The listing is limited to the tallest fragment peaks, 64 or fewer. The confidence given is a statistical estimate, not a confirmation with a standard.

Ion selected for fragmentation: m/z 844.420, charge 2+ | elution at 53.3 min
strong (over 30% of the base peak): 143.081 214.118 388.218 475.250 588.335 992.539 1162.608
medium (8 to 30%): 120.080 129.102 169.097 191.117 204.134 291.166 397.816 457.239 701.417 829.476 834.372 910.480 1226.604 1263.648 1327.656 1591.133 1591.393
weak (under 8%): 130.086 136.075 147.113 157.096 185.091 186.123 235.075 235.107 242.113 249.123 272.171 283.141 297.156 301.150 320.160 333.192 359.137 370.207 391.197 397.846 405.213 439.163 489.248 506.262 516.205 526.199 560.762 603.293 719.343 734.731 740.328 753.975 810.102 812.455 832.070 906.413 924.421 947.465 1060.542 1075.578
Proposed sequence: AAAFTSM[+15.9949]YQLISPSGK (99%)
Mods: oxidation on M7
Elemental formula: C75H118N18O24S
Matched intensity: 77%
Protein match: Vesicle-fusing ATPase (G4VMW9)
Location: 447-462
Protein's organism: Schistosoma mansoni
Observed mass: 1686.825 Da
Labelled peaks: 147.113 [y1], 204.134 [y2], 291.166 [y3], 388.218 [y4], 475.250 [y5], 588.335 [y6], 701.417 [y7], 829.476 [y8], 992.539 [y9], 1226.604 [y11], 1327.656 [y12], 143.081 [b2], 214.118 [b3], 129.102 [y1-H2O], 130.086 [y1-NH3], 370.207 [y4-H2O], 457.239 [y5-H2O], 812.455 [y8-NH3], 1075.578 [y10-CH4SO], 1162.608 [y11-CH4SO], 1263.648 [y12-CH4SO], 186.123 [a3], 157.096 [SP-CO internal], 185.091 [SP internal], 235.075 [SM[+15.9949] internal], 242.113 [PSG internal], 249.123 [FT internal], 320.160 [AFT internal], 391.197 [AAFT internal], 405.213 [YQL internal], 439.163 [M[+15.9949]YQ internal], 526.199 [SM[+15.9949]YQ internal], 120.080 [F immonium], 136.075 [Y immonium]

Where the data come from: Biological source: Schistosoma mansoni. Sample conditions: material: esophageal fragment of adult worm; time: adult, 45 days after mouse infection. Protein cleavage by trypsin. Source instrument: Q Exactive HF.